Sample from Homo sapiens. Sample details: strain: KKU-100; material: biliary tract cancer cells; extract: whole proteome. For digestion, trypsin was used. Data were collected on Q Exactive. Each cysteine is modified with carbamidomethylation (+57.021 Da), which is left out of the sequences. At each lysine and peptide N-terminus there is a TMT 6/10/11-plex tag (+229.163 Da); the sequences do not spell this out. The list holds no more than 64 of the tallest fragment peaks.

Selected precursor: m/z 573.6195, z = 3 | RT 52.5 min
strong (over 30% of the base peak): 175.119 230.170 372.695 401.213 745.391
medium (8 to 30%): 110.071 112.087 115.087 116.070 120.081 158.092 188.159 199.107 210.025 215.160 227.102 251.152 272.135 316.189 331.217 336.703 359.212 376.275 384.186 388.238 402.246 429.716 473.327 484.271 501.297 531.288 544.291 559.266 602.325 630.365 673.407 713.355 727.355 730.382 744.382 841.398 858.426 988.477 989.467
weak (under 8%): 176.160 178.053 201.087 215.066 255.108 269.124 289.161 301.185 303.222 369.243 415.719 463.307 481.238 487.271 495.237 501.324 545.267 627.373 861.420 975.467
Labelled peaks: [(175.119, "y1 +R"), (289.161, "y2 +N"), (402.246, "y3 +L"), (531.288, "y4 +E"), (602.325, "y5 +A"), (730.382, "y6 +Q"), (861.420, "y7 +M"), (975.467, "y8 +N"), (501.297, "b2 +RD"), (251.152, "b2^2+"), (744.382, "b4 +QD"), (372.695, "b4^2+"), (858.426, "b5 +N"), (429.716, "b5^2+"), (989.467, "b6 +M"), (495.237, "b6^2+"), (559.266, "b7^2+ +Q"), (158.092, "y1-NH3"), (272.135, "y2-NH3"), (713.355, "y6-NH3"), (484.271, "b2-NH3"), (727.355, "b4-NH3"), (841.398, "b5-NH3"), (201.087, "internal AE"), (112.087, "imm R-NH3"), (230.170, "whole tag")]
Potential peptides: {"RDQDNMQAELNR": 0.99}
Mods: only the fixed ones
Chemical formula: C65[13C]4H116N23[15N]O25S
Mass error: -0.1 ppm
Bonds covered: 9 of 11
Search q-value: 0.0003
Protein: Kinesin-1 heavy chain (KIF5B, P33176)
Protein positions: 465-476
Species: Homo sapiens
Observed mass: 1717.837 Da
Order not shown by the fragments: R1-D2, Q3-D4